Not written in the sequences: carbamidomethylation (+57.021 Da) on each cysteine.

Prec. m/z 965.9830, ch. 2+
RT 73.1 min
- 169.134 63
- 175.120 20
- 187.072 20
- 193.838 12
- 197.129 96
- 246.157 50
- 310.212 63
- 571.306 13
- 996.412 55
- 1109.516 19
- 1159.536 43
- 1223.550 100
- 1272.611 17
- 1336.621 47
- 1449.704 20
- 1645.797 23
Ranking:
1) EGVPVIINLSQM[+15.9949]SDADAR	90%
PTMs: oxidation on M12 | Elemental formula: C80H135N23O30S | Calculated monoisotopic mass: 1929.9466 Da | Precursor error: +2.5 ppm | Explained intensity: 87% | Backbone bonds with an ion: 7 of 17 | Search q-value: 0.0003
Fragment ions: 169.134 (internal VP-CO) | 175.120 (y(1)) | 187.072 (b(2)) | 197.129 (internal VP) | 246.157 (y(2)) | 310.212 (internal PVI) | 996.412 (y(9)) | 1159.536 (y(11)-CH4SO) | 1223.550 (y(11)) | 1336.621 (y(12)) | 1449.704 (y(13))

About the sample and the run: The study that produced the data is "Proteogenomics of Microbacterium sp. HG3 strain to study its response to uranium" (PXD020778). Taxon: Microbacterium sp. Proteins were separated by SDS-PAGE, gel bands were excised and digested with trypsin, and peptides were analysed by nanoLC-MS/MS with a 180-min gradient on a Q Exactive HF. Conditions of this sample: strain: HG3. Proteins were subjected to digestion with trypsin. Data were collected on Q Exactive HF.